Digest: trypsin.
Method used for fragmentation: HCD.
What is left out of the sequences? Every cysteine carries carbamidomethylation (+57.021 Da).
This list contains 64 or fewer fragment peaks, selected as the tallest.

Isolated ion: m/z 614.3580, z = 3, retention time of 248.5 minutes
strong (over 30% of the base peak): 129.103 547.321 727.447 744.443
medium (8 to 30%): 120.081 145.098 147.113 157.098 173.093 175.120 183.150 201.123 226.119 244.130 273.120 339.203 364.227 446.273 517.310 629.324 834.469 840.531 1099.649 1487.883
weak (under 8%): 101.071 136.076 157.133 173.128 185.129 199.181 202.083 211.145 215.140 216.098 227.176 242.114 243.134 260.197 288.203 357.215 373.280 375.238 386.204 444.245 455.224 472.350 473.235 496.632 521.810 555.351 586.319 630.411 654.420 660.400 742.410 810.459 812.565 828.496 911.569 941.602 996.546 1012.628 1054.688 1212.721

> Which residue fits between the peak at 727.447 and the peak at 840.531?
Taking the difference yields 113.084, in agreement with leucine or isoleucine (L/I), residue mass 113.084.

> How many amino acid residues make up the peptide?
A total of 17 residues.

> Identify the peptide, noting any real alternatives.
[Carbamyl]-LSLSNAISTALPLTQLR
Confidence: near certain, 99%

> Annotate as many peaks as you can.
101.07 -> imm. Q | 129.10 -> a1 | 145.10 -> internal TA-CO | 157.10 -> b1 | 157.13 -> internal AI-CO | 173.09 -> internal TA | 173.13 -> internal SL-CO | 175.12 -> y1 | 183.15 -> internal LP-CO | 185.13 -> internal AI | 201.12 -> internal SL | 202.08 -> internal SN | 211.15 -> internal LP | 215.14 -> internal LT | 226.12 -> b2-H2O | 244.13 -> b2 | 273.12 -> internal SNA | 288.20 -> y2 | 339.20 -> b3-H2O | 357.22 -> b3 | 364.23 -> y6^2 | 386.20 -> internal LSNA | 444.25 -> b4 | 517.31 -> y4 | 629.32 -> b6 | 727.45 -> y6 | 742.41 -> b7 | 834.47 -> y16-NH3^2 | 840.53 -> y7 | 911.57 -> y8 | 1099.65 -> y10

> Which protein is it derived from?
Cytoplasmic dynein 1 heavy chain 1 (DYNC1H1, Q14204), residues 4575 to 4591.